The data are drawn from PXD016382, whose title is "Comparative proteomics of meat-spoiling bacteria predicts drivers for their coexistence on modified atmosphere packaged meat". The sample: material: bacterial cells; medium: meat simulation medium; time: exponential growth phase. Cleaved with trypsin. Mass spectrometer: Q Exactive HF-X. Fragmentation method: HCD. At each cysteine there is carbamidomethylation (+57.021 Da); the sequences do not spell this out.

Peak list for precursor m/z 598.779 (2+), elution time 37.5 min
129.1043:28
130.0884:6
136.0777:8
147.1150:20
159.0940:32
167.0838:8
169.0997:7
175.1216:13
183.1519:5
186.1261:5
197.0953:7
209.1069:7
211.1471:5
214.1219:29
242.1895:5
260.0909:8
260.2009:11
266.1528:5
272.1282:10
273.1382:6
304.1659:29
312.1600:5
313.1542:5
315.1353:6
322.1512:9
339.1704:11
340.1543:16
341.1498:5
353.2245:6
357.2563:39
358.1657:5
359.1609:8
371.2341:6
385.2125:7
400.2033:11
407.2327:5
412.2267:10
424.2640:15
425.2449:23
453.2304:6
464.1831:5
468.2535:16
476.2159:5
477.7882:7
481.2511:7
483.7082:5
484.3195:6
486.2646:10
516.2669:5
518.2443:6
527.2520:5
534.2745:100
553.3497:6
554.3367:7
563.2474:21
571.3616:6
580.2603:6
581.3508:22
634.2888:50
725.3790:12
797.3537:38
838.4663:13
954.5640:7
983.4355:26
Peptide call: VNWYASGDER
Certainty: almost certain
Mods: none
Elemental formula: C52H73N15O18
Calculated monoisotopic mass: 1195.5258 Da
Share of listed intensity explained: 34%
Backbone bonds with an ion: 7 of 9
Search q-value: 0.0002
Protein's organism: Brochothrix thermosphacta
Neutral mass: 1195.543 Da
Peak assignments: 634.2888: y_6 | 797.3537: y_7 | 159.0940: immonium W | 214.1219: b_2 | 304.1659: y_2 | 983.4355: y_8 | 563.2474: y_5 | 175.1216: y_1 | 400.2033: b_3 | 136.0777: immonium Y | 260.0909: internal SGD | 197.0953: b_2-NH3 | 476.2159: y_4 | 186.1261: a_2 | 483.7082: y_8-NH3^2+